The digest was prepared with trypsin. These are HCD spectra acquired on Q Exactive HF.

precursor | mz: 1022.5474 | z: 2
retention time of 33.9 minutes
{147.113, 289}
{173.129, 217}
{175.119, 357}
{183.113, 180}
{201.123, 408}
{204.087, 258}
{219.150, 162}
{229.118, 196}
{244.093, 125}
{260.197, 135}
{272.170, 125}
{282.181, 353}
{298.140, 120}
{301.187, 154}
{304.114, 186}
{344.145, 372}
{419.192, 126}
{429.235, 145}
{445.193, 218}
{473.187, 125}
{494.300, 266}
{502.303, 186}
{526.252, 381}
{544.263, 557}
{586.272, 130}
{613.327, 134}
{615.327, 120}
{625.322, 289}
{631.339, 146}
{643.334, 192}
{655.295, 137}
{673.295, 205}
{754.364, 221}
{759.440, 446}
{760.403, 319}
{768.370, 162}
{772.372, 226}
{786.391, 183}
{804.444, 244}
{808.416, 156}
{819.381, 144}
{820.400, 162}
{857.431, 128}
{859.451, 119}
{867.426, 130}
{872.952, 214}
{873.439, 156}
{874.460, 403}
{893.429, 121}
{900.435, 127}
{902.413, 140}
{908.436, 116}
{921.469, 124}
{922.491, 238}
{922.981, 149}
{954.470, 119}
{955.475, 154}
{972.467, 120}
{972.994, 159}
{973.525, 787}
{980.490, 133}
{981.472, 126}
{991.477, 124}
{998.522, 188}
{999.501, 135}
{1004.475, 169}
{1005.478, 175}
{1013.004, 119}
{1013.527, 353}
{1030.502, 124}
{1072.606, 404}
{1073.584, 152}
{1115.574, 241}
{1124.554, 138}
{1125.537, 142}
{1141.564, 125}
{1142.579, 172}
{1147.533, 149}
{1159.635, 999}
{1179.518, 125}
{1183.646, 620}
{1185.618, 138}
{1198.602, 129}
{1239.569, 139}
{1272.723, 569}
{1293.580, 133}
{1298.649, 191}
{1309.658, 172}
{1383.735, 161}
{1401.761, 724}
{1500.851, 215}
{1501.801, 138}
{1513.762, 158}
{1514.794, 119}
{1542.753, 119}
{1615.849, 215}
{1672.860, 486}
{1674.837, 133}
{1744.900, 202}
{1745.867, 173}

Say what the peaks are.
y1 at 147.113; y2 at 260.197; y4 at 502.303; y5 at 631.339; y6 at 759.440; y7 at 874.460; y8 at 973.525; y9 at 1072.606; y10 at 1159.635; y11 at 1272.723; y12 at 1401.761; y13 at 1500.851; y14 at 1615.849; y14^2 at 808.416; y15 at 1744.900; y15^2 at 872.952; y16^2 at 922.491; y17^2 at 972.994; b2 at 201.123; b4 at 429.235; b5 at 544.263; b6 at 643.334; b7 at 772.372; y5-H2O at 613.327; y7-NH3 at 857.431; y12-H2O at 1383.735; b2-H2O at 183.113; b3-H2O at 282.181; b5-H2O at 526.252; b6-H2O at 625.322; b7-H2O at 754.364; b9-H2O at 954.470; a2 at 173.129; p-H2O^2 at 1013.527; internal-VE at 229.118; internal-VED at 344.145; internal-TVED at 445.193; internal-EDVE at 473.187

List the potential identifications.
VTVEDVELSVVDKEQNIK
Est. probability: 0.99

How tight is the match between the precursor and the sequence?
Referenced to the computed m/z of 1022.5441, the error is +3.3 ppm.

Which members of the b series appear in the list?
b2, b4, b5, b6 and b7.

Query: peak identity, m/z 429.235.
m/z 429.235: b4, the first 4 residues (VTVE), charge 1+.

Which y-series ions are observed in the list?
y1, y2, y4, y5, y6, y7, y8, y9, y10, y11, y12, y13, y14, y15, y16 and y17.